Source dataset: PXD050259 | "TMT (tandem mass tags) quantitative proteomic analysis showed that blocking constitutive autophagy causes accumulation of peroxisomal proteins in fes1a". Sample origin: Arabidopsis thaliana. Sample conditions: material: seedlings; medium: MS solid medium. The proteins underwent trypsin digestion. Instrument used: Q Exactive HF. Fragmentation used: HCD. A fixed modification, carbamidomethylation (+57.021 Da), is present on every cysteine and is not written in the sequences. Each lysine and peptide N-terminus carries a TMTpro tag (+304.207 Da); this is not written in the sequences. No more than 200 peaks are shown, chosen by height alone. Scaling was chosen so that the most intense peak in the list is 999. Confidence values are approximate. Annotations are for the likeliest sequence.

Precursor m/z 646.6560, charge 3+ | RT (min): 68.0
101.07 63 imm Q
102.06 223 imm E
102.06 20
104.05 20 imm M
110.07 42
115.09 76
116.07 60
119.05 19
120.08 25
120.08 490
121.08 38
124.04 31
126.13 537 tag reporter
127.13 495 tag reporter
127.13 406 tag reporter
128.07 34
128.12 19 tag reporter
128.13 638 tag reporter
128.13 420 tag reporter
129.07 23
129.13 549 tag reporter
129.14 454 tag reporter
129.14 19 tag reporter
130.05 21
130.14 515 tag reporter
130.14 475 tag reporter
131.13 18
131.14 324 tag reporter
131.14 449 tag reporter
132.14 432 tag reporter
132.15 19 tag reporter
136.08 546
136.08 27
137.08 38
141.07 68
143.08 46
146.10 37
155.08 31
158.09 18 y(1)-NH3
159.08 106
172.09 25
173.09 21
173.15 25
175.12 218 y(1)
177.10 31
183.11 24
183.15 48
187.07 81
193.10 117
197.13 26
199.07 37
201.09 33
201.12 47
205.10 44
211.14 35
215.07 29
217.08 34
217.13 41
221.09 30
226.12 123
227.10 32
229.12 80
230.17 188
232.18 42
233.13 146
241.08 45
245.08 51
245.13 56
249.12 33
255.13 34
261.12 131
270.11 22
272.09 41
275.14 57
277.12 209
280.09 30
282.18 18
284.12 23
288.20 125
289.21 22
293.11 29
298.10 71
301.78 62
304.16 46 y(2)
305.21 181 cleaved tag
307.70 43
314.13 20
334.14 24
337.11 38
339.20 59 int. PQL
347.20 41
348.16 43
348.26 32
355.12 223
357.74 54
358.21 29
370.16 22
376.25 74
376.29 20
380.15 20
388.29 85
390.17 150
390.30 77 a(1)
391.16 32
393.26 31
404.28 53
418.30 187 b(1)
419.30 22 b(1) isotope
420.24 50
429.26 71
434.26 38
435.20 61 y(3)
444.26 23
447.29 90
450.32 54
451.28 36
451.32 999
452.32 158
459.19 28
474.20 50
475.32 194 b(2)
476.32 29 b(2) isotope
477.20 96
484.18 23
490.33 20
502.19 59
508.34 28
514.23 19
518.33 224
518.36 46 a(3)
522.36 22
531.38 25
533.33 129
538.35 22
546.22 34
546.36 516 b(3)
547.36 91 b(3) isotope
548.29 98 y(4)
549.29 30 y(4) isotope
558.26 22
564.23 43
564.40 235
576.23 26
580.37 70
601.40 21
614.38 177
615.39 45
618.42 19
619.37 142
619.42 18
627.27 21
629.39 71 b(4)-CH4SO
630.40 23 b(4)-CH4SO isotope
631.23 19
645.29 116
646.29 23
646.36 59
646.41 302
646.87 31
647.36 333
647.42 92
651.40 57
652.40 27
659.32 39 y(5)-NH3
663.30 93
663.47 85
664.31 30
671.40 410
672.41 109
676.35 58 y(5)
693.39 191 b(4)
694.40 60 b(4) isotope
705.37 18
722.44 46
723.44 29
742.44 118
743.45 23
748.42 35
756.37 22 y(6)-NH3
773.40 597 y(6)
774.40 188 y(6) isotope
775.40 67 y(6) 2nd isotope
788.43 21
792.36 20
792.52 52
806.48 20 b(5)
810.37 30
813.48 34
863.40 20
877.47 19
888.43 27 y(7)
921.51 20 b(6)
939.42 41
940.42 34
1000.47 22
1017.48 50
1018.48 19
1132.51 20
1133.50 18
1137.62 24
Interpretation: LGAM[+15.9949]LDEDPQLMER
Match confidence: probable
Modified residues: oxidation on M4; Monoisotopic mass: 1936.9559 Da; Intensity explained: 46%; Neutral mass: 1936.946 Da